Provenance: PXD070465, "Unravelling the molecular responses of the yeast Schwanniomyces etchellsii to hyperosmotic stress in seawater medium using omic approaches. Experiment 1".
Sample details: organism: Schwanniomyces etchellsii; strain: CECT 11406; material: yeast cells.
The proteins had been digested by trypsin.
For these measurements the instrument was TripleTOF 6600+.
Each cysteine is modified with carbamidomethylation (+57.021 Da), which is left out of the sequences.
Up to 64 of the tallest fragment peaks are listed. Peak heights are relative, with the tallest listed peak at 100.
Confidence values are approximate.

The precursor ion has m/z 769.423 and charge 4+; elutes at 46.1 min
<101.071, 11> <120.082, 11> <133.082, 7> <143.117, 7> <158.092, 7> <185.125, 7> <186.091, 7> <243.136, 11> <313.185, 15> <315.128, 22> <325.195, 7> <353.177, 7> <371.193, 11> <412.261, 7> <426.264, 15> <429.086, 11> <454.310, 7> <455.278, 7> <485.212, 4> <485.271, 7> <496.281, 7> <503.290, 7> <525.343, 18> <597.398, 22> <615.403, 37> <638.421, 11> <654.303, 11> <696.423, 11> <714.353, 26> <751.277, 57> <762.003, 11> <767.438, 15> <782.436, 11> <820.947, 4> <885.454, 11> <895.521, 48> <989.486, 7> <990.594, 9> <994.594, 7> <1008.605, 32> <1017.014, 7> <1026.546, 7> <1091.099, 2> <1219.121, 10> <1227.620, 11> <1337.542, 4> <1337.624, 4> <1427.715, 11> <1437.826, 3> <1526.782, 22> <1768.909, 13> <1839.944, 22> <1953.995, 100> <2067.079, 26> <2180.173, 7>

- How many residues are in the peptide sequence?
  27 residues in total.

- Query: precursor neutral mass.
  Computed: 3073.663 Da. Method: (m/z − 1.00728) × 4.

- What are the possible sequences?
  1. IAQLVLEQIINAEIVSITHEELDQTVR: very strong

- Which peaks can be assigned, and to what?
  imm Q 101.071, y1-17 158.092, b2 185.125, b3 313.185, internal-NAE 315.128, internal-LEQ 371.193, b4 426.264, y4 503.290, b5 525.343, b6 638.421, y12^2 714.353, b8 895.521, y8 989.486, b9-18 990.594, b9 1008.605, y21^2 1219.121, y10 1227.620, y12 1427.715, y13 1526.782, y15 1768.909, y16 1839.944, y17 1953.995, y18 2067.079, y19 2180.173

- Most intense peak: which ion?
  For m/z 1953.995, the assignment is y17: the last 17 residues (NAEIVSITHEELDQTVR), charge 1+.

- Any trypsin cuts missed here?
  No site was missed.

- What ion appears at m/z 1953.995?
  m/z 1953.995, ion y17, the last 17 residues (NAEIVSITHEELDQTVR), charge 1+.